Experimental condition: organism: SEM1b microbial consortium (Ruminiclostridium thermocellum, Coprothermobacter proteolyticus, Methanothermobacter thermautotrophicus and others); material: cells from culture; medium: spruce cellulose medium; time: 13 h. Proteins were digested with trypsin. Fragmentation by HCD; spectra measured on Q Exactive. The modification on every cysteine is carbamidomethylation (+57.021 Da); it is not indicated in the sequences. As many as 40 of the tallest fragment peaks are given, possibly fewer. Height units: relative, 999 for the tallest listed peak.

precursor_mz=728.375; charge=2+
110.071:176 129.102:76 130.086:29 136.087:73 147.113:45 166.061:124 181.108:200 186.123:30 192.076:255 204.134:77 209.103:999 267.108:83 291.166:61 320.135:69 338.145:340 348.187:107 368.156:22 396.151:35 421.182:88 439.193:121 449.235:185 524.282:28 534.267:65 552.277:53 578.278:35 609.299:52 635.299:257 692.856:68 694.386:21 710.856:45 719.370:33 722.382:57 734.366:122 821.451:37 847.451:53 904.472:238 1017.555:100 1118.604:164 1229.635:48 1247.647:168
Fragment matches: 110.071 imm H, 129.102 y1-H2O, 130.086 y1-NH3, 147.113 y1, 181.108 a2, 186.123 y2-H2O, 204.134 y2, 209.103 b2, 267.108 internal HE, 291.166 y3, 320.135 b3-H2O, 338.145 b3, 348.187 y4, 368.156 internal HET, 421.182 b4-H2O, 439.193 b4, 449.235 y5, 524.282 a5, 534.267 b5-H2O, 552.277 b5, 578.278 y6, 609.299 b6, 635.299 y7, 692.856 y14(2+), 694.386 a7, 719.370 parent-H2O(2+), 722.382 b7, 734.366 y8, 821.451 b8, 847.451 y9, 904.472 y10, 1017.555 y11, 1118.604 y12, 1229.635 y13-H2O, 1247.647 y13
Best match: AHETLGLVGETGSGK
Reliability: secure
PTMs: none; Bond coverage: 14 of 14; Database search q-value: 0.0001